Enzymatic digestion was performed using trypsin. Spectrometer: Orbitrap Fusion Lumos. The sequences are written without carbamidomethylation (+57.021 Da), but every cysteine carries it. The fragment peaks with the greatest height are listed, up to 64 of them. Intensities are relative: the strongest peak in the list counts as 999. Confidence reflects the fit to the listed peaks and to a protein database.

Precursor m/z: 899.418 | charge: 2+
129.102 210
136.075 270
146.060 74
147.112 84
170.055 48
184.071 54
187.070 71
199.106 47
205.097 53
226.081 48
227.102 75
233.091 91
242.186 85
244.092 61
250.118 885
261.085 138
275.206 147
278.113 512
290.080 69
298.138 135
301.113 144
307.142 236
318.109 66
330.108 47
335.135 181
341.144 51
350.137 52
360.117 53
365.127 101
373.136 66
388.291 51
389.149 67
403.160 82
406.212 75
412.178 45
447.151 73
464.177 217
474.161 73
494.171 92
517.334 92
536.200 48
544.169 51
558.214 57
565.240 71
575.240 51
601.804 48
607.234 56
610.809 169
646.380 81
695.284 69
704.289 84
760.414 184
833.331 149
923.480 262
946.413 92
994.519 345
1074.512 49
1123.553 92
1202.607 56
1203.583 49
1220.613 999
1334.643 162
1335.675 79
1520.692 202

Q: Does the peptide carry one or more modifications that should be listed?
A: No, none.

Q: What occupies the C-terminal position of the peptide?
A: Lysine (K)

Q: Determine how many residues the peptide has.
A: Residue count: 15.

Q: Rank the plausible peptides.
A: NYGENPEAYNEELKK 0.99

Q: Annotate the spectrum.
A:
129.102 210 y1-H2O
136.075 270 immonium Y
146.060 74 unassigned
147.112 84 y1
170.055 48 unassigned
184.071 54 unassigned
187.070 71 internal GE
199.106 47 internal PE-CO
205.097 53 unassigned
226.081 48 internal EN-H2O
227.102 75 internal PE
233.091 91 unassigned
242.186 85 internal LK
244.092 61 internal EN
250.118 885 a2
261.085 138 b2-NH3
275.206 147 y2
278.113 512 b2
290.080 69 unassigned
298.138 135 internal PEA
301.113 144 internal GEN
307.142 236 a3
318.109 66 b3-NH3
330.108 47 unassigned
335.135 181 b3
341.144 51 internal ENP
350.137 52 internal YGE
360.117 53 unassigned
365.127 101 unassigned
373.136 66 internal NEE
388.291 51 y3
389.149 67 unassigned
403.160 82 unassigned
406.212 75 unassigned
412.178 45 unassigned
447.151 73 b4-NH3
464.177 217 b4
474.161 73 unassigned
494.171 92 unassigned
517.334 92 y4
536.200 48 internal YNEE
544.169 51 unassigned
558.214 57 unassigned
565.240 71 unassigned
575.240 51 internal PEAYN
601.804 48 y10-H2O^2
607.234 56 unassigned
610.809 169 y10^2
646.380 81 y5
695.284 69 unassigned
704.289 84 internal PEAYNE
760.414 184 y6
833.331 149 unassigned
923.480 262 y7
946.413 92 unassigned
994.519 345 y8
1074.512 49 unassigned
1123.553 92 y9
1202.607 56 y10-H2O
1203.583 49 y10-NH3
1220.613 999 y10
1334.643 162 y11
1335.675 79 unassigned
1520.692 202 unassigned

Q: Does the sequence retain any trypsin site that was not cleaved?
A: The missed-cleavage count is 1, with no cut after K14.

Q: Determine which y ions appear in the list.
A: y1, y2, y3, y4, y5, y6, y7, y8, y9, y10 and y11.

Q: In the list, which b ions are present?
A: b2, b3 and b4.